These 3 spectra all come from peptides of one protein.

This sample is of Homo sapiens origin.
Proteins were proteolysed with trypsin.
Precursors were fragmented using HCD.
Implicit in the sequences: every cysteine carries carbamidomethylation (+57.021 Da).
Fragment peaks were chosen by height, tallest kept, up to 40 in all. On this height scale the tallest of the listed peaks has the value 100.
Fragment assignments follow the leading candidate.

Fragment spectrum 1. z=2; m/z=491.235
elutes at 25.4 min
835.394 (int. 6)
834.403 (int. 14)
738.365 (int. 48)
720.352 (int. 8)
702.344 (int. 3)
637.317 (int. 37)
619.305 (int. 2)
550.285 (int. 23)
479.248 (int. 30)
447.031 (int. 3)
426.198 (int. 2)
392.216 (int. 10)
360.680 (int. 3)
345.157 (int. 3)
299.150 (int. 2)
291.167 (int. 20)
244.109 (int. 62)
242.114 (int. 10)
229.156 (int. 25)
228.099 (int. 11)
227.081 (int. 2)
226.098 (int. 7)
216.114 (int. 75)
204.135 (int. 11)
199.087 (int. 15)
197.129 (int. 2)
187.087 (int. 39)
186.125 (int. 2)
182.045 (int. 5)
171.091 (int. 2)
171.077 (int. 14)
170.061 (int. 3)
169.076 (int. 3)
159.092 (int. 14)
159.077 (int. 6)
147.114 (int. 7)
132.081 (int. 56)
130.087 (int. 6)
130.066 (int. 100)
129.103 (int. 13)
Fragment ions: y(1) +K at 147.114; y(2) +G at 204.135; y(3) +S at 291.167; y(4) +T at 392.216; y(5) +S at 479.248; y(6) +A at 550.285; y(7) +S at 637.317; y(8) +T at 738.365; b(2) +GW at 244.109; b(3) +T at 345.157; y(1)-H2O at 129.103; y(1)-NH3 at 130.087; y(2)-H2O at 186.125; y(7)-H2O at 619.305; y(8)-H2O at 720.352; y(8)-H2O^2+ at 360.680; b(2)-H2O at 226.098; a(2) at 216.114; int SA at 159.077; imm. W at 159.092
Proposed peptide: GWTSASTSGK, 99%

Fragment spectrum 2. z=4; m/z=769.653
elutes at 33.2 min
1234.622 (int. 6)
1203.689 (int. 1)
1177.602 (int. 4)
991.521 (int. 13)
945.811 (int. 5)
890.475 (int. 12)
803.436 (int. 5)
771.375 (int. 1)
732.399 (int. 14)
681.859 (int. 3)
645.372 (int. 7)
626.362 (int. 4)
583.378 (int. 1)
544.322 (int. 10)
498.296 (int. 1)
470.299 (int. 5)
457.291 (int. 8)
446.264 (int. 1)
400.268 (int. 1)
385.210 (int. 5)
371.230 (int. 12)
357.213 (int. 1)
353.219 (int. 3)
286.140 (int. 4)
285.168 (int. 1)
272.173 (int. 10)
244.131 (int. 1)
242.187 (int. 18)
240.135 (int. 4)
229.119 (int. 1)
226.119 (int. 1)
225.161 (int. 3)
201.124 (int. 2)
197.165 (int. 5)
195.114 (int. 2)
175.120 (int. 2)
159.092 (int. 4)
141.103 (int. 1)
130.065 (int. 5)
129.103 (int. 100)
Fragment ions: y(1) +R at 175.120; y(2) +P at 272.173; y(3) +K at 400.268; y(4) +G at 457.291; y(5) +S at 544.322; y(6) +T at 645.372; y(7) +S at 732.399; y(8) +A at 803.436; y(9) +S at 890.475; y(10) +T at 991.521; y(11) +W at 1177.602; y(12) +G at 1234.622; y(13)^2+ +K at 681.859; b(2) +LK at 242.187; b(3) +E at 371.230; b(4) +V at 470.299; b(5) +L at 583.378; b(2)-NH3 at 225.161; b(3)-H2O at 353.219; int SI at 201.124; int EV at 229.119; int DK at 244.131; int QR at 285.168; int KEV at 357.213; imm. W at 159.092
Proposed peptide: LKEVLQRPASIM(+15.99)ESDKGWTSASTSGKPR, 99%

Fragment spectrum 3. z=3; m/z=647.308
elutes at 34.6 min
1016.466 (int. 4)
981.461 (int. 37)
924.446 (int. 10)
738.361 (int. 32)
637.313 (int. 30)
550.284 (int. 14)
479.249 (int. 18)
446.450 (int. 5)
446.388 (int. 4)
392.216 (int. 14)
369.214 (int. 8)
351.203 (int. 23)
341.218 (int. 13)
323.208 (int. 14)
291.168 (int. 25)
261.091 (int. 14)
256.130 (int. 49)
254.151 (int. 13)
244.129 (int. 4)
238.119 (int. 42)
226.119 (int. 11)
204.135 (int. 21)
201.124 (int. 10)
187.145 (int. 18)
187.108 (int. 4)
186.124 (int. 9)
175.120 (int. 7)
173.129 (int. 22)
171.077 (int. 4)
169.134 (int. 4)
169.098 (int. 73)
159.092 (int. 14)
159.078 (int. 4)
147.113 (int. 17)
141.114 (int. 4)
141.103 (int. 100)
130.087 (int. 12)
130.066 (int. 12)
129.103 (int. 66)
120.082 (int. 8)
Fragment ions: y(1) +K at 147.113; y(2) +G at 204.135; y(3) +S at 291.168; y(4) +T at 392.216; y(5) +S at 479.249; y(6) +A at 550.284; y(7) +S at 637.313; y(8) +T at 738.361; y(9) +W at 924.446; y(10) +G at 981.461; b(2) +PA at 169.098; b(3) +S at 256.130; b(4) +I at 369.214; b(10) at 1016.466; y(1)-H2O at 129.103; y(1)-NH3 at 130.087; y(2)-H2O at 186.124; y(2)-NH3 at 187.108; b(3)-H2O at 238.119; b(4)-H2O at 351.203; a(2) at 141.103; a(4) at 341.218; int AS at 159.078; int SI-CO at 173.129; int SI at 201.124; int DK at 244.129; int ME at 261.091; imm. W at 159.092
Proposed peptide: PASIMESDKGWTSASTSGK, 99%

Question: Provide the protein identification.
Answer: Parathyroid hormone/parathyroid hormone-related peptide receptor (PTH1R, Q03431).

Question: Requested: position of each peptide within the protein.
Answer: LKEVLQRPASIMESDKGWTSASTSGKPR (52-79), PASIMESDKGWTSASTSGK (59-77), GWTSASTSGK (68-77).

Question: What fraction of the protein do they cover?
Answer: 28 of its 593 residues (5%).